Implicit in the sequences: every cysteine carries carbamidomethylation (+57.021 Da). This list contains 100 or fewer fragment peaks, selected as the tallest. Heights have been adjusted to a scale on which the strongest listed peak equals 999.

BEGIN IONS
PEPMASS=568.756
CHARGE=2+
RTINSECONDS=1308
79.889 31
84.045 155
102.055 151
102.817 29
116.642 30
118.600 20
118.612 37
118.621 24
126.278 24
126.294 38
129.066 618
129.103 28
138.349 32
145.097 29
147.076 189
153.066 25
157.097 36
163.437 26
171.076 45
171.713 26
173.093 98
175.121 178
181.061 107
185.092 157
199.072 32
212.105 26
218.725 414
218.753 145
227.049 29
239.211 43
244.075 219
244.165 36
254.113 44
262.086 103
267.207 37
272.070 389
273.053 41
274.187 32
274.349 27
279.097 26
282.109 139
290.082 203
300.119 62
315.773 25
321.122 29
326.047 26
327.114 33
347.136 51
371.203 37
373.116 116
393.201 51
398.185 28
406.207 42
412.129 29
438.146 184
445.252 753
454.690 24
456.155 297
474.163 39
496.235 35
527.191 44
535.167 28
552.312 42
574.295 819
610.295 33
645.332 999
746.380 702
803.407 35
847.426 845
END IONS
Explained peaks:
| m/z | ion |
|---|---|
| 175.12 | y1 |
| 274.19 | y2 |
| 445.25 | y4 |
| 574.30 | y5 |
| 645.33 | y6 |
| 746.38 | y7 |
| 847.43 | y8 |
| 290.08 | b2 |
| 371.20 | y3-NH3 |
| 272.07 | b2-H2O |
| 373.12 | b3-H2O |
| 474.16 | b4-H2O |
| 102.06 | a1 |
| 262.09 | a2 |
| 145.10 | internal-TA-CO |
| 173.09 | internal-TA |
| 84.05 | immonium E-H2O |
Top candidate: ECTTAEGNVR 0.99
Mods: only the fixed ones; Monoisotopic mass: 1135.4928 Da; Bond coverage: 7 of 9; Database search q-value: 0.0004; Protein's organism: Drosophila melanogaster

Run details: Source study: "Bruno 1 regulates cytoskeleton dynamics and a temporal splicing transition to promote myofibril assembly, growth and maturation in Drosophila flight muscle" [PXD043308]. Derived from Drosophila melanogaster. Experimental condition: material: flight muscle. Proteins were digested with trypsin. Instrument used: Q Exactive HF. Fragmentation used: HCD.